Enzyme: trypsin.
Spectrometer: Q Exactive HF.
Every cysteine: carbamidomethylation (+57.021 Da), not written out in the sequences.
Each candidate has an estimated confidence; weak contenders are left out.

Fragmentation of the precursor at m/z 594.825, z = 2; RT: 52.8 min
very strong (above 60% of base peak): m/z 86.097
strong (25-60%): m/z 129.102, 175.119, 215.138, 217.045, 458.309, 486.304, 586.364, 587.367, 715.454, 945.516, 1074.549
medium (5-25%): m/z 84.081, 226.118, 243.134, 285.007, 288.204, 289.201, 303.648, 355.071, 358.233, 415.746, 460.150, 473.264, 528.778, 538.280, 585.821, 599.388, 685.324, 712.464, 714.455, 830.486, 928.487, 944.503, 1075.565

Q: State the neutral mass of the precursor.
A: Multiplying (m/z − 1.00728) by 2 gives a neutral mass of 1187.635 Da.

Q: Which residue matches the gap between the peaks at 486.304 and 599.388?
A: Here the gap is 113.084, a match for leucine or isoleucine (L/I) with its residue mass of 113.084.

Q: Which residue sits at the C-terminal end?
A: Arginine (R)

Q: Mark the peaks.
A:
imm L/I 86.097
y4 486.304
y1 175.119
b4-NH3 460.150
y5 599.388
precursor-H2O++ 585.821
y2 288.204

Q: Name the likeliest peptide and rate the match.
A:
1) QSNM(+15.99)LIPTLR | near certain, 99%

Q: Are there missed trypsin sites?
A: Count: 0.

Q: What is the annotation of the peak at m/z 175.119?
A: The annotation at m/z 175.119 is y1, which stands for the last residue (R), charge 1+.

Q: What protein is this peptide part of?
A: Proline--tRNA ligase (proS, Q8DSJ9), residues 3 to 12.

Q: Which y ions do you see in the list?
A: y1, y2, y4 and y5.